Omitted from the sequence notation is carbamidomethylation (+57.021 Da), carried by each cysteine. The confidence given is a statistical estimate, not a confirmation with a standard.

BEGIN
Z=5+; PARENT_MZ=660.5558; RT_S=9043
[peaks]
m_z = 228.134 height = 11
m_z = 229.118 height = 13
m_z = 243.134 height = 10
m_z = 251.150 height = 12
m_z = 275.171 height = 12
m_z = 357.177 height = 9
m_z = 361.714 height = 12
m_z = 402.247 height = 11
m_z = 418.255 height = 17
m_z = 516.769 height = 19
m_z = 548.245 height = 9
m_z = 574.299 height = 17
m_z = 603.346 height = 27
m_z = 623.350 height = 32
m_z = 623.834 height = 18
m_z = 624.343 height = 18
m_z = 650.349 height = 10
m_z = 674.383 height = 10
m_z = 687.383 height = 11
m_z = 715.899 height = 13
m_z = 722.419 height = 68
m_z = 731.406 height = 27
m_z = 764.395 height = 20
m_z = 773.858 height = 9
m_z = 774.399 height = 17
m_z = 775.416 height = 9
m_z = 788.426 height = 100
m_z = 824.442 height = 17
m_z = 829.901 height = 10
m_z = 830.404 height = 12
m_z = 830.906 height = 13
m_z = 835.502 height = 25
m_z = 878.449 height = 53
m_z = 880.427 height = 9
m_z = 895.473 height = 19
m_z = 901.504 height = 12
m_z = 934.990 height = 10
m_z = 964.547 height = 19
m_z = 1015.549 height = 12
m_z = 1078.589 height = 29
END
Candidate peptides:
#1 DIDTESGKQAARAIAIDLLATLHAHIGDLNR, 0.90
Chemical formula: C141H236N44O47; Monoisotopic mass: 3297.7430 Da; Precursor error: -0.1 ppm; Share of listed intensity explained: 30%; Species: Cupriavidus metallidurans; Observed mass: 3297.743 Da
Marked peaks: 229.118 b2, 402.247 y3, 516.769 y9++, 574.299 y5, 623.834 y11++, 650.349 y12-H2O++, 687.383 y6, 715.899 y13++, 764.395 b15++, 824.442 y7, 878.449 b17++, 895.473 y8, 934.990 b18++
Likely co-fragmented peptide: HLGTTIVIENLGGAGGTIGAK, charge 3, m/z 660.37; its peaks: 251.150 b2, 275.171 y3, 603.346 y7, 623.350 b6, 674.383 y8, 722.419 b7, 731.406 y9, 788.426 y10, 835.502 b8, 964.547 b9, 1015.549 y12, 1078.589 b10

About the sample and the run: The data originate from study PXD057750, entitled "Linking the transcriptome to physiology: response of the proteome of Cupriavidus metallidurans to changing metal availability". Organism of origin: Cupriavidus metallidurans CH34. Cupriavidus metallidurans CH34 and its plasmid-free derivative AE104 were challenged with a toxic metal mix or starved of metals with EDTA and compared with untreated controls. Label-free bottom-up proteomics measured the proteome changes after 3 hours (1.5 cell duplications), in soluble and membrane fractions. Recorded for this sample: medium: Tris-buffered mineral salt medium with sodium gluconate. Peptides were produced with trypsin as the protease. Acquisition details: instrument Orbitrap Exploris 480, fragmentation HCD.